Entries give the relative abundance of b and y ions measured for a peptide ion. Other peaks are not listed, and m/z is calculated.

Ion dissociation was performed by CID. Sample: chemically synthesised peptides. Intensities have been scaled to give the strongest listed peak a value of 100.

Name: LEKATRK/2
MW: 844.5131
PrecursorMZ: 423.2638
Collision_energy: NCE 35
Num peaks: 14
147.1128 3 y1
238.1530 4 y4^2
243.1339 25 b2
302.2005 97 y5^2
350.2110 10 b6^2
366.7218 20 y6^2
371.2289 4 b3
404.2616 27 y3
442.2660 9 b4
475.2987 100 y4
543.3137 2 b5
603.3937 84 y5
699.4148 8 b6
732.4363 6 y6

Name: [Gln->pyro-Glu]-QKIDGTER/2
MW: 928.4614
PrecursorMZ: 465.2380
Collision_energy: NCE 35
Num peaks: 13
175.1190 16 y1
240.1343 41 b2
304.1616 11 y2
345.6745 2 y6^2
353.2183 48 b3
405.2092 11 y3
409.7220 2 y7^2
462.2307 2 y4
525.2667 2 b5
577.2576 100 y5
626.3144 2 b6
690.3417 78 y6
755.3570 5 b7

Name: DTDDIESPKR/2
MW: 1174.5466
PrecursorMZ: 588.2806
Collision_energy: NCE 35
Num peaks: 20
175.1190 4 y1
217.0819 10 b2
303.2139 2 y2
332.1089 11 b3
365.2163 11 y6^2
400.2667 26 y3
422.7298 34 y7^2
447.1358 43 b4
480.2433 45 y8^2
487.2987 77 y4
501.2247 3 b9^2
530.7671 100 y9^2
560.2198 25 b5
616.3413 91 y5
689.2625 11 b6
729.4254 34 y6
776.2945 5 b7
844.4523 17 y7
959.4792 18 y8
1001.4422 2 b9

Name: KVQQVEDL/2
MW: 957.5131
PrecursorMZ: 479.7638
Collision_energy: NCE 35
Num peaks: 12
228.1707 5 b2
247.1288 62 y2
356.2292 36 b3
376.1714 35 y3
414.2165 22 b7^2
484.2878 3 b4
583.3562 70 b5
603.2985 34 y5
712.3988 100 b6
731.3570 7 y6
827.4258 52 b7
830.4254 3 y7

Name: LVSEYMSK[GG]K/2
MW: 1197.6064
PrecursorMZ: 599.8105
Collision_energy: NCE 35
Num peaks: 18
213.1598 20 b2
300.1918 4 b3
385.6969 2 y5^2
389.2507 8 y2
429.2344 5 b4
476.2827 25 y3
493.7342 50 y7^2
526.7577 1 b8^2
543.2684 40 y8^2
592.2977 7 b5
607.3232 20 y4
723.3382 7 b6
770.3865 39 y5
810.3702 2 b7
899.4291 12 y6
986.4612 100 y7
1052.5081 8 b8
1085.5295 2 y8

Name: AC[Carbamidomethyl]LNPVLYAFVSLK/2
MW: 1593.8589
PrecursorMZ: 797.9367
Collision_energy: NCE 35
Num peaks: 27
232.0750 3 b2
345.1591 7 b3
347.2289 8 y3
414.2367 2 y7^2
446.2973 4 y4
459.2020 17 b4
520.3130 2 y9^2
556.2548 3 b5
568.8394 9 y10^2
593.3657 9 y5
625.8608 6 y11^2
655.3232 5 b6
664.4028 16 y6
682.4028 3 y12^2
762.4182 7 y13^2
768.4073 13 b7
827.4662 26 y7
931.4706 8 b8
940.5502 14 y8
1002.5077 5 b9
1039.6187 4 y9
1136.6714 100 y10
1149.5762 3 b10
1248.6445 9 b11
1250.7144 32 y11
1335.6765 1 b12
1363.7983 18 y12

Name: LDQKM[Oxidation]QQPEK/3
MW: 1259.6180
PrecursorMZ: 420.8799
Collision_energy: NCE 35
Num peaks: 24
138.5813 3 y2^2
147.1128 5 y1
187.1077 1 y3^2
229.1183 23 b2
243.1396 2 b4^2
276.1554 3 y2
315.1663 9 y5^2
316.6573 2 b5^2
357.1768 9 b3
373.2082 24 y3
380.6866 9 b6^2
388.6840 13 y6^2
444.7158 14 b7^2
452.7315 20 y7^2
485.2718 10 b4
493.2422 11 b8^2
501.2667 6 y4
516.7607 89 y8^2
557.7635 10 b9^2
574.2742 100 y9^2
629.3253 5 y5
632.3073 1 b5
760.3658 2 b6
776.3607 1 y6

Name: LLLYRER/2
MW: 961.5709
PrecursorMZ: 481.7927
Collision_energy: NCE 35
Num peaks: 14
175.1190 53 y1
227.1754 50 b2
304.1616 15 y2
312.1666 10 y4^2
340.2595 10 b3
368.7086 60 y5^2
394.7369 1 b6^2
425.2507 38 y6^2
460.2627 21 y3
623.3260 27 y4
659.4239 21 b5
736.4100 44 y5
788.4665 100 b6
849.4941 5 y6

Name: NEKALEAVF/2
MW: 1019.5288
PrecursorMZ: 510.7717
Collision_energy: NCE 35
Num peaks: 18
166.0863 22 y1
244.0928 4 b2
265.1547 15 y2
336.1918 6 y3
372.1878 5 b3
378.6980 11 b7^2
389.2289 1 y7^2
428.2322 100 b8^2
443.2249 3 b4
453.7502 2 y8^2
465.2344 21 y4
556.3090 20 b5
578.3184 2 y5
649.3555 1 y6
685.3515 14 b6
756.3887 32 b7
777.4505 10 y7
855.4570 54 b8

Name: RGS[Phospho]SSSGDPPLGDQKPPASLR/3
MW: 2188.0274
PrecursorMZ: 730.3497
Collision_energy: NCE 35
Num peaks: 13
320.6925 2 y6^2
448.7693 3 y8^2
543.3250 2 y5
640.3777 20 y6
642.2243 1 b6
688.3882 100 y13^2
699.2458 3 b7
768.4727 3 y7
814.2727 41 b8
896.5312 2 y8
904.9605 2 y18^2
1068.5796 1 y10
1293.5107 2 b13

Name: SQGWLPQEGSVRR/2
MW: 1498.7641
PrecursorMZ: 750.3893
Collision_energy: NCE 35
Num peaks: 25
216.0979 8 b2
273.1194 22 b3
331.2201 2 y2
430.2885 5 y3
459.1987 22 b4
464.7516 67 y8^2
517.3205 8 y4
521.2936 35 y9^2
572.2827 43 b5
574.3420 100 y5
614.3333 20 y10^2
642.8440 77 y11^2
663.3335 8 b12^2
669.3355 5 b6
703.3846 10 y6
706.8733 20 y12^2
797.3940 8 b7
831.4431 5 y7
926.4366 27 b8
928.4959 70 y8
983.4581 2 b9
1041.5800 12 y9
1070.4901 2 b10
1284.6808 5 y11
1325.6597 50 b12

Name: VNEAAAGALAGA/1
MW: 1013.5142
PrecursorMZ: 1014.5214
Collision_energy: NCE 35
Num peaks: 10
530.2933 5 y7
556.2725 3 b6
601.3304 3 y8
613.2940 1 b7
672.3675 1 y9
684.3311 16 b8
797.4152 39 b9
801.4101 2 y10
868.4523 100 b10
925.4738 37 b11

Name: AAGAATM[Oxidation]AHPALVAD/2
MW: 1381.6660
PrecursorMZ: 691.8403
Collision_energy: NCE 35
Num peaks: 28
205.0819 1 y2
271.1401 3 b4
304.1503 4 y3
342.1772 4 b5
417.2344 2 y4
443.2249 4 b6
483.7267 2 b11^2
488.2715 1 y5
521.2553 2 y10^2
540.2687 21 b12^2
556.7739 2 y11^2
585.3243 13 y6
590.2603 100 b7
592.2924 2 y12^2
620.8032 8 y13^2
625.3215 56 b14^2
656.3217 7 y14^2
661.2974 10 b8
722.3832 6 y7
793.4203 8 y8
798.3563 11 b9
895.4091 2 b10
940.4557 7 y9
966.4462 5 b11
1041.5034 13 y10
1079.5303 18 b12
1112.5405 9 y11
1178.5986 10 b13

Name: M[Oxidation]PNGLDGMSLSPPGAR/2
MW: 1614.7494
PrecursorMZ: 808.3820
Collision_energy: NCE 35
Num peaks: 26
245.0954 2 b2
359.1384 1 b3
400.2303 5 y4
497.2831 100 y5
529.2439 5 b5
584.3151 44 y6
629.3165 7 y13^2
644.2708 16 b6
686.3379 14 y14^2
697.3992 11 y7
701.2923 3 b7
734.8643 7 y15^2
784.4312 30 y8
832.3328 3 b8
915.4717 7 y9
919.3648 1 b9
972.4931 30 y10
1032.4489 13 b10
1087.5200 26 y11
1119.4810 24 b11
1200.6041 2 y12
1216.5337 1 b12
1257.6256 22 y13
1313.5864 1 b13
1371.6686 5 y14
1441.6450 2 b15